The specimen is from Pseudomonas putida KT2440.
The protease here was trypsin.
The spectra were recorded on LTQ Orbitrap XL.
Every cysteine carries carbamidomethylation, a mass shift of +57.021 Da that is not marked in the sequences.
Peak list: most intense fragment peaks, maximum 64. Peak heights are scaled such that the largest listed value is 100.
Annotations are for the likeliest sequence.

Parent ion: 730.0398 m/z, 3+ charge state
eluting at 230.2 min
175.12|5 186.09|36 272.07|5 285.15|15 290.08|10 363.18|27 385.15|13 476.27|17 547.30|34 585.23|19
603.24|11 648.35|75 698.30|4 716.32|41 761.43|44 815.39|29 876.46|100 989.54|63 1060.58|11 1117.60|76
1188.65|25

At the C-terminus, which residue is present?
R, that is, arginine.

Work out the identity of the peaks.
175.12 y1, 363.18 y3, 476.27 y4, 547.30 y5, 648.35 y6, 761.43 y7, 876.46 y8, 989.54 y9, 1060.58 y10, 1117.60 y11, 1188.65 y12, 290.08 b2, 603.24 b5, 716.32 b6, 815.39 b7, 272.07 b2-18, 385.15 b3-18, 585.23 b5-18, 698.30 b6-18, 186.09 int(GQ), 285.15 int(VGQ)

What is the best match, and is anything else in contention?
ECIEALVGQAGALDITAIGMR
P(correct): 0.99

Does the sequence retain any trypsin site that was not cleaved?
No missed sites.

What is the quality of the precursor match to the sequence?
The calculated m/z is 730.0415, so the error is -2.4 ppm.

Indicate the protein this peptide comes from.
TIGR04255 family protein (PP_0018, Q88RW1), residues 103 to 123.